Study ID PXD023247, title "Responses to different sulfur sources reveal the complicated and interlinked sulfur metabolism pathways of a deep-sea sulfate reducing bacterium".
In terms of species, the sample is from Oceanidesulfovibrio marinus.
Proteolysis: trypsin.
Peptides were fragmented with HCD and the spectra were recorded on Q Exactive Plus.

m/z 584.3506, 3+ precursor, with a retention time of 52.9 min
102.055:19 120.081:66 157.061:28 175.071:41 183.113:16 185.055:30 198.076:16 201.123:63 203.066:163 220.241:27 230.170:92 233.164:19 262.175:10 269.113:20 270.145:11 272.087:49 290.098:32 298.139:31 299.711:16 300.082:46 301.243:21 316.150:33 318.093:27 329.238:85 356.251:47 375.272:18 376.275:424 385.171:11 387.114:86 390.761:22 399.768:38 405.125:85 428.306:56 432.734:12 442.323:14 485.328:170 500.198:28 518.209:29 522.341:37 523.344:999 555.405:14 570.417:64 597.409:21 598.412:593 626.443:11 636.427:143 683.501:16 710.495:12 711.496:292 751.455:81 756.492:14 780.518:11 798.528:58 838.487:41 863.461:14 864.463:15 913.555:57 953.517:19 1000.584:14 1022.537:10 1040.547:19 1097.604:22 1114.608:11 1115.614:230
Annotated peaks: 376.275 = y1 +K(tmt), 523.344 = y2 +F, 262.175 = y2++, 636.427 = y3 +I, 751.455 = y4 +D, 838.487 = y5 +S, 953.517 = y6 +D, 1040.547 = y7 +S, 329.238 = b1 +(tmt)-V, 428.306 = b2 +V, 485.328 = b3 +G, 598.412 = b4 +I, 711.496 = b5 +I, 798.528 = b6 +S, 913.555 = b7 +D, 1000.584 = b8 +S, 1115.614 = b9 +D, 1022.537 = y7-H2O, 780.518 = b6-H2O, 1097.604 = b9-H2O, 301.243 = a1, 570.417 = a4, 683.501 = a5, 175.071 = int. SD-CO, 183.113 = int. IS-H2O, 185.055 = int. SD-H2O, 201.123 = int. IS, 203.066 = int. SD, 272.087 = int. SDS-H2O, 290.098 = int. SDS, 298.139 = int. ISD-H2O, 300.082 = int. DSD-H2O, 316.150 = int. ISD, 318.093 = int. DSD, 405.125 = int. SDSD, 120.081 = immonium F, 230.170 = tag ion
Peptide: (tmt)-VVGIISDSDIFK(tmt) - 0.99
Mods: a TMT 6/10/11-plex tag on the N-terminus and a TMT 6/10/11-plex tag on K12
Theoretical neutral mass: 1750.0282 Da
Cleavages seen: 11 of 11
Source protein: CBS domain-containing protein (DQK91_10005, A0A6P1ZHV5)
Measured neutral mass: 1750.030 Da
Stretches of unproven order: none